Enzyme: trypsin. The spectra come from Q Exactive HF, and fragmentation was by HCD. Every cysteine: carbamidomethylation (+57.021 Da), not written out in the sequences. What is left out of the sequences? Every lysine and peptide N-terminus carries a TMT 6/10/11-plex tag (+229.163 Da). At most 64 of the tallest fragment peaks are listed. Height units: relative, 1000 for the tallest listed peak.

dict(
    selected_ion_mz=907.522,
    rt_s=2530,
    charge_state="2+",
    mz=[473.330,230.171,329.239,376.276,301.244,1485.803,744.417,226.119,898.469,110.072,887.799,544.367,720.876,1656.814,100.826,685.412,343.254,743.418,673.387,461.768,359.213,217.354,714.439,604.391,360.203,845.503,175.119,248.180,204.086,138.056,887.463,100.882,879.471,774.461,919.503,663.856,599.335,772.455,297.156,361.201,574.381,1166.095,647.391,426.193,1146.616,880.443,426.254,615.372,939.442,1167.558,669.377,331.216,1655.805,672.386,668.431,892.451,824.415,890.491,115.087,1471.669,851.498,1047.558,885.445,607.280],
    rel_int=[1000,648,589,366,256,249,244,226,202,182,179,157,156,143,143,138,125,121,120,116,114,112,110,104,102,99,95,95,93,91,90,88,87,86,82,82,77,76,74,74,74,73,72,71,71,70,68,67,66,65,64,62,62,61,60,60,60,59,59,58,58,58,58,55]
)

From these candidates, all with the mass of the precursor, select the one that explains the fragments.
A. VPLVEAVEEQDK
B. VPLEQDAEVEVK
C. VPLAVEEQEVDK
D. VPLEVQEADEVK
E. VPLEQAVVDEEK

D (VPLEVQEADEVK). How many b and y ions does each candidate match? 5 for A, 7 for B, 4 for C, 9 for D and 6 for E.

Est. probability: 0.99
Fragment assignments: 230.171 = whole tag, 301.244 = a1, 329.239 = b1, 376.276 = y1, 604.391 = y3, 668.431 = b4, 743.418 = y11++, 772.455 = y5-H2O, 919.503 = y6, 1047.558 = y7, 1146.616 = y8, 1485.803 = y11